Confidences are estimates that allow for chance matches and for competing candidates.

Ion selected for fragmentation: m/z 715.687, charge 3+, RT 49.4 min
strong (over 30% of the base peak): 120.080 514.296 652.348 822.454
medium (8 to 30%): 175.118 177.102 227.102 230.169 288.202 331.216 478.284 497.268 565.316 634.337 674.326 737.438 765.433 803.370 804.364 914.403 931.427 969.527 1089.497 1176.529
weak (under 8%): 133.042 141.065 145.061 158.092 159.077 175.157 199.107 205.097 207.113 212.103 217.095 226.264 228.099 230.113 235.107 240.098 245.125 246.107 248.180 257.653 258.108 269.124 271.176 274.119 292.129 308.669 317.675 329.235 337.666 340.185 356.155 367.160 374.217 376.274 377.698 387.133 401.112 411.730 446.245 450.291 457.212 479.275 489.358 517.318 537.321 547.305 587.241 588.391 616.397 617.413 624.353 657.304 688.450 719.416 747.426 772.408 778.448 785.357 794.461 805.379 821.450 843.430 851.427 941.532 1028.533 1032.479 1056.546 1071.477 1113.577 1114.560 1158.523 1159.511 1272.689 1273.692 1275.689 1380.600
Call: [TMT6plex]-TFSSLGFSGTQEC[Carbamidomethyl]PELR (prob. 99%)
Modifications: a TMT 6/10/11-plex tag on the N-terminus and carbamidomethylation on C13
Molecular formula: C90[13C]4H146N23[15N]O31S
Explained intensity: 84%
Bond coverage: 15 of 16
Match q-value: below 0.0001
Protein match: Cytochrome P450 20A1 (CYP20A1, Q6UW02)
Species: Homo sapiens
Precursor neutral mass: 2144.039 Da
Order not shown by the fragments: P14-E15
Interpreted peaks:
120.080	immonium F
133.042	immonium C(cam)
141.065	internal GT-H2O
145.061	internal SG
158.092	y1-NH3
159.077	internal GT
175.118	y1
177.102	internal GF-CO
199.107	internal PE-CO
205.097	internal GF
207.113	internal FS-CO
212.103	internal TQ-H2O
217.095	internal FS-H2O
227.102	internal PE
230.113	internal TQ
230.169	whole tag
235.107	internal FS
240.098	internal QE-H2O
246.107	internal SGT
257.653	y4++
258.108	internal QE
271.176	y2-NH3
274.119	internal GFS-H2O
288.202	y2
292.129	internal GFS
331.216	b1
337.666	y5++
340.185	internal PEL
387.133	internal EC[Carbamidomethyl]P
450.291	a2
457.212	y7-H2O++
478.284	b2
497.268	y4-NH3
514.296	y4
537.321	a3
547.305	b3-H2O
565.316	b3
624.353	a4
634.337	b4-H2O
652.348	b4
657.304	y5-NH3
674.326	y5
737.438	a5
747.426	b5-H2O
765.433	b5
785.357	y6-H2O
794.461	a6
803.370	y6
822.454	b6
914.403	y7-NH3
931.427	y7
941.532	a7
969.527	b7
1032.479	y8
1056.546	b8
1071.477	y9-H2O
1089.497	y9
1113.577	b9
1158.523	y10-H2O
1159.511	y10-NH3
1176.529	y10

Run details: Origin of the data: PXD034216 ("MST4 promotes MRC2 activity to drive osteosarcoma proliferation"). The analysed material came from Homo sapiens. Experimental condition: strain: SaOS-2; material: osteosarcoma cells; tmt mix: MST4 overexpression and empty vector control, three replicates each. For digestion, trypsin was used. Which instrument and fragmentation? Orbitrap Fusion and HCD.